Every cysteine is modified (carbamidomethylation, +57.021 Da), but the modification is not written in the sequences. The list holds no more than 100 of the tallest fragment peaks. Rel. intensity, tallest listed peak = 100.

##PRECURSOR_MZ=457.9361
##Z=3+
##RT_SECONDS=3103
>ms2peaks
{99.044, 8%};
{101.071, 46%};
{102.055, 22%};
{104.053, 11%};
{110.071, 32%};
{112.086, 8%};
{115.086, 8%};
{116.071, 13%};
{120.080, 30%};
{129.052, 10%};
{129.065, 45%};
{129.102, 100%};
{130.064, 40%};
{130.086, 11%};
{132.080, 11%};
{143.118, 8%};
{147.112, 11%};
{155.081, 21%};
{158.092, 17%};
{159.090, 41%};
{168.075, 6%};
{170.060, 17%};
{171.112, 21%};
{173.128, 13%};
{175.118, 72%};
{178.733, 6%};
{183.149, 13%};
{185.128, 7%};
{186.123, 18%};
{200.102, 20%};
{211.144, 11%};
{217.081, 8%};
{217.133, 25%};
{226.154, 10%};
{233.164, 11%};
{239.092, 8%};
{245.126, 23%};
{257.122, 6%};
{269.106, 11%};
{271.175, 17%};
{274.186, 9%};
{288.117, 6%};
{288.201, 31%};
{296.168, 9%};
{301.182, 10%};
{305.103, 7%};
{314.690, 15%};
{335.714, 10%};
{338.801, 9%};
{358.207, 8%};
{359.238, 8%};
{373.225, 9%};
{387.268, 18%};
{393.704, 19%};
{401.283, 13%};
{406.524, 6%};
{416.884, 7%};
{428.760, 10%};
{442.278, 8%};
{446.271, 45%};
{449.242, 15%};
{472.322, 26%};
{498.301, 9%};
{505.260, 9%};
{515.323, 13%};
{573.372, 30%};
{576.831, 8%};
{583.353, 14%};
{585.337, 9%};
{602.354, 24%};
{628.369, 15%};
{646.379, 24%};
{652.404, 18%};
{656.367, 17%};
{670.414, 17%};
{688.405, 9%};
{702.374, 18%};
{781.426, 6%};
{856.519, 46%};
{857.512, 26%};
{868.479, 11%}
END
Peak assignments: 175.118 (y1) | 288.201 (y2) | 401.283 (y3) | 472.322 (y4) | 573.372 (y5) | 670.414 (y6) | 335.714 (y6^2) | 226.154 (b2) | 373.225 (b3) | 702.374 (b6) | 158.092 (y1-17) | 271.175 (y2-17) | 652.404 (y6-18) | 868.479 (y8-18) | 781.426 (b7-18) | 102.055 (E immonium) | 112.086 (R-17 immonium) | 120.080 (F immonium)
Proposed sequence: KPFISEPTALIR
Match confidence: high, 99%
Modifications: none
Molecular formula: C64H106N16O17
Precursor error: -4.2 ppm
Matched intensity: 25%
Observed mass: 1370.786 Da

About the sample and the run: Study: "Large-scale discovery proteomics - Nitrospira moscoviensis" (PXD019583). The material is from Nitrospira moscoviensis. The peptides result from digestion with trypsin. Instrument of acquisition: Q Exactive.